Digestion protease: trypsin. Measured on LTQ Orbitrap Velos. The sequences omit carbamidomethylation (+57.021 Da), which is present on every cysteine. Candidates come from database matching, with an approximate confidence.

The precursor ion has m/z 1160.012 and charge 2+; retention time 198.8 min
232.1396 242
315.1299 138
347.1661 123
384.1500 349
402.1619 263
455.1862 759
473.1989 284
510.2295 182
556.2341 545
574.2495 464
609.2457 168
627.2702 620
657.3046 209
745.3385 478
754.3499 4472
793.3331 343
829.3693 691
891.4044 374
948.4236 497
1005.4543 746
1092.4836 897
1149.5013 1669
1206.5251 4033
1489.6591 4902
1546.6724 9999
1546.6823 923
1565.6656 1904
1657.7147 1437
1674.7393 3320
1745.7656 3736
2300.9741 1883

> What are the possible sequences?
1) [+42.0106]-SANSATAQGPWGGSGGHPFYDGR - 99%

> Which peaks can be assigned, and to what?
232.14 is y2+, 347.17 is y3+, 510.23 is y4+, 657.30 is y5+, 754.35 is y6+, 891.40 is y7+, 948.42 is y8+, 1005.45 is y9+, 1092.48 is y10+, 1149.50 is y11+, 1206.53 is y12+, 1489.66 is y14+, 745.34 is y14++, 1546.68 is y15+, 1674.74 is y16+, 1745.77 is y17+, 315.13 is b3+, 402.16 is b4+, 473.20 is b5+, 574.25 is b6+, 1565.67 is b17+, 1657.71 is y16-NH3+, 829.37 is y16-NH3++, 384.15 is b4-H2O+, 455.19 is b5-H2O+, 556.23 is b6-H2O+, 627.27 is b7-H2O+

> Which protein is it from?
Jacalin-type lectin domain-containing protein (LOC112287139, A9TBR3), residues 2 to 24.

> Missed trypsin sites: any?
No site was missed.

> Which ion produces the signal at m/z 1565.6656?
You are looking at b17+ at m/z 1565.6656, which corresponds to the first 17 residues (SANSATAQGPWGGSGGH), charge 1+.

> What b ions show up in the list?
b3, b4, b5, b6 and b17.